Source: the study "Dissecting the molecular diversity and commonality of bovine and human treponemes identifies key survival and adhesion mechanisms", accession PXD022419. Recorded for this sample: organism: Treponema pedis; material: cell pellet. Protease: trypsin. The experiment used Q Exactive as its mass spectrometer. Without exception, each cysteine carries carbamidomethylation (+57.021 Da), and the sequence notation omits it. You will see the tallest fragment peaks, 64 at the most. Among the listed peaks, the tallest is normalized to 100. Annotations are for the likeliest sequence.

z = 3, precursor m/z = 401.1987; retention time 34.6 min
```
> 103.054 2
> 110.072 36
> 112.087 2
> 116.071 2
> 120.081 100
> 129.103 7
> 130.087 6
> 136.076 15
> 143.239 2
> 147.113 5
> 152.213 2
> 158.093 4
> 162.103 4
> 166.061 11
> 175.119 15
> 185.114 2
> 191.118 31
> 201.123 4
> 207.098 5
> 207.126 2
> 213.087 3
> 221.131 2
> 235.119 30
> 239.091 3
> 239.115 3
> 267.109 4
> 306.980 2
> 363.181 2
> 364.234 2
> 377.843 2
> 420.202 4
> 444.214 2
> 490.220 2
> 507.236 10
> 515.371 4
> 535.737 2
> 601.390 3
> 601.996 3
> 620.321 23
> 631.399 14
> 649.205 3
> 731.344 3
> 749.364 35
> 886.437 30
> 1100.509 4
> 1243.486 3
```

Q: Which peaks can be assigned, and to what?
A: 110.072 is imm. H, 112.087 is imm. R-NH3, 120.081 is imm. F, 158.093 is y1-NH3, 175.119 is y1, 191.118 is a2, 201.123 is internal LS, 207.126 is internal PH-CO, 235.119 is internal PH, 239.115 is internal HE-CO, 267.109 is internal HE, 363.181 is y3, 420.202 is y4, 507.236 is y5, 620.321 is y6, 731.344 is y7-H2O, 749.364 is y7

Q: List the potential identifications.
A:
- AFPHELSGGMR [99%]